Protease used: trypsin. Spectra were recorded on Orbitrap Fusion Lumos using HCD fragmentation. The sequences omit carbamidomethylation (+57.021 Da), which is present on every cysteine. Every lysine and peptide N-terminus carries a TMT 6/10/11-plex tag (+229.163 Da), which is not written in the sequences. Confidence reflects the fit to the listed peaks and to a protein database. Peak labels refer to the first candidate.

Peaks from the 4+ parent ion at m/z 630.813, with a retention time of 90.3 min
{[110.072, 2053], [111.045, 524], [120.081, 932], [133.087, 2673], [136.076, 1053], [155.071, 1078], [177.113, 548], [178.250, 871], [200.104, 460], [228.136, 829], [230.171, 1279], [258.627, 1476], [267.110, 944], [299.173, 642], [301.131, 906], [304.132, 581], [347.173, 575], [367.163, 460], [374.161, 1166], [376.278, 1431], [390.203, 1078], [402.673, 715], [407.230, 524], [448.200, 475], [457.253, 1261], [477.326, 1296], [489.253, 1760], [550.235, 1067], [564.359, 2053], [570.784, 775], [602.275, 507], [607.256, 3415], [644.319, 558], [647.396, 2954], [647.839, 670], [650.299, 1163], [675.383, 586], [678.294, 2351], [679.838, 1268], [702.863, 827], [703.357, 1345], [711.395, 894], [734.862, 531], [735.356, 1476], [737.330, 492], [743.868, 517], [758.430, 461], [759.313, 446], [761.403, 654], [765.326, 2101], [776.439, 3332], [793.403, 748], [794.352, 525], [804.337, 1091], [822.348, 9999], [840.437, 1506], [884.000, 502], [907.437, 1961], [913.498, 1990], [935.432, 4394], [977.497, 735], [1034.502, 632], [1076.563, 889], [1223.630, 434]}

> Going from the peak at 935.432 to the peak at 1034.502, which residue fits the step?
Difference 99.070, in line with valine (V) (residue mass 99.068).

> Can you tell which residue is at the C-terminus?
K (lysine).

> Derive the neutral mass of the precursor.
The calculation (m/z − 1.00728) × 4 returns 2519.223 Da.

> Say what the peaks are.
376.278 is y1 +K, 477.326 is y2 +T, 564.359 is y3 +S, 711.395 is y4 +M[+15.9949], 840.437 is y5 +E, 977.497 is y6 +H, 489.253 is y6^2, 570.784 is y7^2 +Y, 644.319 is y8^2 +F, 679.838 is y9^2 +A, 743.868 is y10^2 +Q, 793.403 is y11^2 +V, 390.203 is b1 +C, 550.235 is b2 +C, 607.256 is b3 +G, 678.294 is b4 +A, 765.326 is b5 +S, 822.348 is b6 +G, 935.432 is b7 +L, 1034.502 is b8 +V, 647.396 is y4-CH4SO, 776.439 is y5-CH4SO, 913.498 is y6-CH4SO, 457.253 is y6-CH4SO^2, 1076.563 is y7-CH4SO, 1223.630 is y8-CH4SO, 647.839 is y9-CH4SO^2, 734.862 is y10-H2O^2, 735.356 is y10-NH3^2, 761.403 is y11-CH4SO^2, 804.337 is b6-H2O, 650.299 is a4, 737.330 is a5, 794.352 is a6, 907.437 is a7, 200.104 is internal QA, 228.136 is internal VQ, 267.110 is internal HE, 299.173 is internal VQA, 301.131 is internal YH, 347.173 is internal QAF, 448.200 is internal FYH, 110.072 is Imm-H, 120.081 is Imm-F, 136.076 is Imm-Y, 230.171 is tag ion

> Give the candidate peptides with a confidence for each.
CCGASGLVQAFYHEM[+15.9949]STK [99%]

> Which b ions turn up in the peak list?
b1, b2, b3, b4, b5, b6, b7 and b8.

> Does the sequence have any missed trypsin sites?
No site was missed.